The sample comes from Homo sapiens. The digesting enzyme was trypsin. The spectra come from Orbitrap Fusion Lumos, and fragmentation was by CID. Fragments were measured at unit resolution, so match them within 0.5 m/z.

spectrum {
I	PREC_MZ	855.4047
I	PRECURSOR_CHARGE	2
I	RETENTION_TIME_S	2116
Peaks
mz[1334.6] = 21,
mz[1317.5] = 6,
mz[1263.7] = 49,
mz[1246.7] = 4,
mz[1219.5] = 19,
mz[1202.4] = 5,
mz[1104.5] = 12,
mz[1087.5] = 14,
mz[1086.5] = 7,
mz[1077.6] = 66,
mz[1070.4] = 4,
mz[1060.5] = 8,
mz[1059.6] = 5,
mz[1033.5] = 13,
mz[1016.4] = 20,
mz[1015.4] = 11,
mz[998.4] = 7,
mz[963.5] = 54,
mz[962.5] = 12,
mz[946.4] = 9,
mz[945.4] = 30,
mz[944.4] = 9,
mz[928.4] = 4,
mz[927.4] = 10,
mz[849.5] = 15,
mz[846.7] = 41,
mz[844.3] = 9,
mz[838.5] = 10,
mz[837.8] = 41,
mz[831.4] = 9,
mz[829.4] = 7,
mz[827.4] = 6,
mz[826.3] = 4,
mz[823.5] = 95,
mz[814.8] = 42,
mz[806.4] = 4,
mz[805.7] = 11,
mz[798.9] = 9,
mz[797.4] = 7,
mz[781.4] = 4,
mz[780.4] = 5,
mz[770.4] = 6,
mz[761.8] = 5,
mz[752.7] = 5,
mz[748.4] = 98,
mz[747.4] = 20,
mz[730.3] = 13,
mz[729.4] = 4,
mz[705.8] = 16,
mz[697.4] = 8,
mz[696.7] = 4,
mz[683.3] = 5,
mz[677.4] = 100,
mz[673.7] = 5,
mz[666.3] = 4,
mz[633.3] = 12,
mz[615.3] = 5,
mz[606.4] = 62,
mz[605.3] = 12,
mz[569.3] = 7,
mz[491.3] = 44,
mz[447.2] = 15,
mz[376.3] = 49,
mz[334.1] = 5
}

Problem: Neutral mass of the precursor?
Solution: From (m/z − 1.00728) × 2 we get 1708.795 Da.

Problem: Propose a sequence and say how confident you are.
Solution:
1. LGEM[+15.9949]WNNTAADDK[+229.1629] (confident)

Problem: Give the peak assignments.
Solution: y1 376.3, b4 447.2, y2 491.3, a5 605.3, y3 606.4, b5-H2O 615.3, b5 633.3, y4 677.4, y10 2+ 705.8, b6-H2O 729.4, b6-NH3 730.3, b6 747.4, y5 748.4, y11 2+ 770.4, y12 2+ 798.9, y6-H2O 831.4, b7-NH3 844.3, parent-H2O 2+ 846.7, y6 849.5, b8-H2O 944.4, b8-NH3 945.4, b8-NH3 M+1 946.4, b8 962.5, y7 963.5, b9-H2O 1015.4, b9-NH3 1016.4, b9 1033.5, y8-H2O 1059.6, y8-NH3 1060.5, y8 1077.6, b10-H2O 1086.5, b10-NH3 1087.5, b10 1104.5, b11 1219.5, y9-NH3 1246.7, y9 1263.7, b12-NH3 1317.5, b12 1334.6

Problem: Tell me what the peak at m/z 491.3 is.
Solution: m/z 491.3 is due to y2, that is, the last 2 residues (DK), charge 1+.

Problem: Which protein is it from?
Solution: High mobility group protein B1 (HMGB1, P09429), residues 129 to 141 (shared; other genes: 1).